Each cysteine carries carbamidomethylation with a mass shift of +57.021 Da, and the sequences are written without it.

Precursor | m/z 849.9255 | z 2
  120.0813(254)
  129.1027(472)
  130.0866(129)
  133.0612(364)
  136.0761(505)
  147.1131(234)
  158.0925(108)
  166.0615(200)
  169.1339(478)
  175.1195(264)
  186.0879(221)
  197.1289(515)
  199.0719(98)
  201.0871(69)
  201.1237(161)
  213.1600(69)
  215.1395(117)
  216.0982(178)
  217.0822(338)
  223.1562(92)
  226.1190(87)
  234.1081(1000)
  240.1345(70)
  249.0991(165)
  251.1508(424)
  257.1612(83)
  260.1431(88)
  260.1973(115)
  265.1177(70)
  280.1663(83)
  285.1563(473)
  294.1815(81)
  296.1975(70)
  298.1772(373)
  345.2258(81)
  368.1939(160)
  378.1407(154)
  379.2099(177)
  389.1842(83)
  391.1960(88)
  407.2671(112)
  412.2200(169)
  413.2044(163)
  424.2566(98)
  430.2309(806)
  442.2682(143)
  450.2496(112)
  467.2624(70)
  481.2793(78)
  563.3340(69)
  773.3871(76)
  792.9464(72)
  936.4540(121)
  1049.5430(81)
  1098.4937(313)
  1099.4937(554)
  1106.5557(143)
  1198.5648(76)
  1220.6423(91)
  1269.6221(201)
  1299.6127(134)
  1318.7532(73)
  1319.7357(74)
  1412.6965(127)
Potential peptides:
#1 MKEIAEAYLGYPVTN (0.99)
Modifications: none
Theoretical neutral mass: 1697.8335 Da
From protein: Heat shock 70 kDa protein 1A (HSPA1A, P0DMV8)
Organism: Homo sapiens
Cleavage: one end was not made by the enzyme
Stretches of unproven order: M1-K2, I4-A7, P12-V13
Peak identities:
y2: 234.1081
y4: 430.2309
immonium Y: 136.0761
internal PVT: 298.1772
y1: 133.0612
y2-NH3: 217.0822
b11: 1269.6221
y2-H2O: 216.0982
y4-H2O: 412.2200
y4-NH3: 413.2044
internal KEIA: 442.2682
b10: 1106.5557
b8: 936.4540
b2: 260.1431
internal PVT-H2O: 280.1663
b3: 389.1842
b9: 1049.5430
b7: 773.3871

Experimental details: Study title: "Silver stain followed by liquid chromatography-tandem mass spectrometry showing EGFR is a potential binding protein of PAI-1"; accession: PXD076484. The specimen is from Homo sapiens. Sample details: strain: Panc-1; material: pancreatic ductal adenocarcinoma cells; treatment: pull-down with bait Flag-PAI-1; extract: anti-Flag immunoprecipitate. The digesting enzyme was trypsin. Spectra from Q Exactive Plus, fragmentation method HCD.